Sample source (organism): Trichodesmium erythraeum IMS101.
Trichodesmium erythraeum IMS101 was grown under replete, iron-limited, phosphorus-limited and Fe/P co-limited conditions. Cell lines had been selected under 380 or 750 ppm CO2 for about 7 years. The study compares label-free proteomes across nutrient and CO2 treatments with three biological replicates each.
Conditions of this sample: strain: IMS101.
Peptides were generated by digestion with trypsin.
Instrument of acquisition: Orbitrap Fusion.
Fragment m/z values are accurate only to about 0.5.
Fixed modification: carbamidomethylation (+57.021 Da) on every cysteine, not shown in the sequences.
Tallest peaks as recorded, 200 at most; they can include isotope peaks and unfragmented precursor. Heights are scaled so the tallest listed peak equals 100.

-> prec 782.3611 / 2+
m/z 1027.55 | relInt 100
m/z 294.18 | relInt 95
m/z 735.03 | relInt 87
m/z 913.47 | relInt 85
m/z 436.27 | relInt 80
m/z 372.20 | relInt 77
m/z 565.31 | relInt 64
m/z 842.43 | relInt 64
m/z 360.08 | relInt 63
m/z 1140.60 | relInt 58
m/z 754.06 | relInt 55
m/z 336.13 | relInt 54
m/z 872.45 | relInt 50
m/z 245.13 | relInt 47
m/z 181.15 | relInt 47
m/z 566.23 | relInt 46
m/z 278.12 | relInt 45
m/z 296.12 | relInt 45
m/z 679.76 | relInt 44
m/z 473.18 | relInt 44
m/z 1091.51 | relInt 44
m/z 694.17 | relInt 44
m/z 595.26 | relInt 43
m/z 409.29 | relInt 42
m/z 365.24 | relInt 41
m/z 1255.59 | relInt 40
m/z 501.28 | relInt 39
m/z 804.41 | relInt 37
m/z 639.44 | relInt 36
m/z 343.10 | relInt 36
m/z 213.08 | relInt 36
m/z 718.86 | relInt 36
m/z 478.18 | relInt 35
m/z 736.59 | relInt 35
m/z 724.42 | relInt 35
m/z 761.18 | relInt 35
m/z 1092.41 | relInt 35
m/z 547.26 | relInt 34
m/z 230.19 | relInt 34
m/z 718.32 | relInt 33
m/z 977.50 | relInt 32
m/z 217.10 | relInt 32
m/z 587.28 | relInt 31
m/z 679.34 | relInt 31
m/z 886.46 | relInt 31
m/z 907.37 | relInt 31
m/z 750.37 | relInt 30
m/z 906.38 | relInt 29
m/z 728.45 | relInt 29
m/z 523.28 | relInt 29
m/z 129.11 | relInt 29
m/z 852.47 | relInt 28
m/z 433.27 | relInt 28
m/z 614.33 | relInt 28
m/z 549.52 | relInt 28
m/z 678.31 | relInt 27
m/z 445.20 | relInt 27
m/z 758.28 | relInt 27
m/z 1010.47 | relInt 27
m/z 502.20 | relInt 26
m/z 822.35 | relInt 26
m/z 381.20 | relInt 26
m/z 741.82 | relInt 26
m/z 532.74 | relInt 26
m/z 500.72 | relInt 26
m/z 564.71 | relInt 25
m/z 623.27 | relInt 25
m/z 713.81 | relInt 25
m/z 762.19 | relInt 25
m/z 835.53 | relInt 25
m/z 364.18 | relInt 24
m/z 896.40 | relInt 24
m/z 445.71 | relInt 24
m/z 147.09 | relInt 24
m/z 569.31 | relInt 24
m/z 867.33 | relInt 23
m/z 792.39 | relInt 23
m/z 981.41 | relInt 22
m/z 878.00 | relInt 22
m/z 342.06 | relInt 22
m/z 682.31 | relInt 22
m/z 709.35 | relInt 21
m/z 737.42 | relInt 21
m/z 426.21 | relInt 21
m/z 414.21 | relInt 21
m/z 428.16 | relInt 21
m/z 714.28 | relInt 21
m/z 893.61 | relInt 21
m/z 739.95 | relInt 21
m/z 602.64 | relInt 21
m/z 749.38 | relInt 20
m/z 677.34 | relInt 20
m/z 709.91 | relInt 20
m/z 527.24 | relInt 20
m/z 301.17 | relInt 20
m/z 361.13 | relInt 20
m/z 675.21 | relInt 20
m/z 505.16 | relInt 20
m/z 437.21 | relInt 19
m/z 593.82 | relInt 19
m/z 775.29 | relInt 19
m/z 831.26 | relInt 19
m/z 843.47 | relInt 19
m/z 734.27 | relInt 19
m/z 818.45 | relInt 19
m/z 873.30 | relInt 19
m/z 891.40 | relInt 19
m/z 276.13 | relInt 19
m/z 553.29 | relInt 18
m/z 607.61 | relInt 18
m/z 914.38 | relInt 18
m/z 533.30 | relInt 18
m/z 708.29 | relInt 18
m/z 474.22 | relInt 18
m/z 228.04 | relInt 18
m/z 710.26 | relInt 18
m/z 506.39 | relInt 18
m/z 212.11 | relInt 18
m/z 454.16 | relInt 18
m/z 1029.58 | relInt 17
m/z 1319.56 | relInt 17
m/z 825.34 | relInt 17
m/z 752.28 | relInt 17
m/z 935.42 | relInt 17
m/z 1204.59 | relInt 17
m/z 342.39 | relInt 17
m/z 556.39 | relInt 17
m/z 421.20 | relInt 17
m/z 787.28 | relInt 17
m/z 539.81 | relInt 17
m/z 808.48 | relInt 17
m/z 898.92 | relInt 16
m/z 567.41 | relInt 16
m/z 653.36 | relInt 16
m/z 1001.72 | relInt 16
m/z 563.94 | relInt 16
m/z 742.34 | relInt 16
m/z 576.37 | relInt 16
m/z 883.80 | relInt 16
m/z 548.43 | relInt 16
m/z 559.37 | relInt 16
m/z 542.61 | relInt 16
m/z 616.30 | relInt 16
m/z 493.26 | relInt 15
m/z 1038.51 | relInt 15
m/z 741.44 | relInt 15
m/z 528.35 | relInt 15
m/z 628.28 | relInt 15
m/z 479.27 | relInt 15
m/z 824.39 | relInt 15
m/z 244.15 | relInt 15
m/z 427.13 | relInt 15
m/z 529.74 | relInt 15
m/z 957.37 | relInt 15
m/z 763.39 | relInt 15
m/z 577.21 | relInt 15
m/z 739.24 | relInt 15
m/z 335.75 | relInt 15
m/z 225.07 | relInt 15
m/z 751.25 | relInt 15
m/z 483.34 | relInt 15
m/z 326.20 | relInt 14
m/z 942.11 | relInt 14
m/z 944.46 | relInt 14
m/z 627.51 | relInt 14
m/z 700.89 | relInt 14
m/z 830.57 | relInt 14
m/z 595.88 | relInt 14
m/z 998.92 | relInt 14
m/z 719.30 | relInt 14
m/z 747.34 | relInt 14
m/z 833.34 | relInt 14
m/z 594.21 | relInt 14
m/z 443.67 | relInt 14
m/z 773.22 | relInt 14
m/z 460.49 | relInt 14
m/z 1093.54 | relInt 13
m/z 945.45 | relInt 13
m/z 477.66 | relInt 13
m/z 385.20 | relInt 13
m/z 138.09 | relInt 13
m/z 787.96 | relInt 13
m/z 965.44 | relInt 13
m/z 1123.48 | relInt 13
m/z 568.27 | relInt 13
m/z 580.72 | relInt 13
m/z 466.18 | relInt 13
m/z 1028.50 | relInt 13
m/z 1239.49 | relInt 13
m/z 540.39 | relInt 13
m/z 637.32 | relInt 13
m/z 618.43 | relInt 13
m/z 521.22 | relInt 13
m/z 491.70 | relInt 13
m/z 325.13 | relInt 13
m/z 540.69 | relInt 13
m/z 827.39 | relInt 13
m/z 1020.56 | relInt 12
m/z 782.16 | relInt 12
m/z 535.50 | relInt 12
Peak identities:
147.09,y1
294.18,y2
365.24,y3
436.27,y4
565.31,y5
678.31,y6
792.39,y7
906.38,y8
977.50,y9
1091.51,y10
1204.59,y11
1319.56,y12
245.13,b2
360.08,b3
473.18,b4
587.28,b5
886.46,b8
129.11,y1-H2O
276.13,y2-H2O
569.31,b5-H2O
217.10,a2
445.20,a4
361.13,b3 M+1
437.21,y4 M+1
474.22,b4 M+1
1092.41,y10 M+1
Candidate: M[+15.9949]PDLNANNIEAAM[+15.9949]K [0.99]
Precursor mass error: +0.5 ppm; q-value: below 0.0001; Taxon: Trichodesmium erythraeum; Observed mass: 1562.708 Da; Stretches of unproven order: M1-P2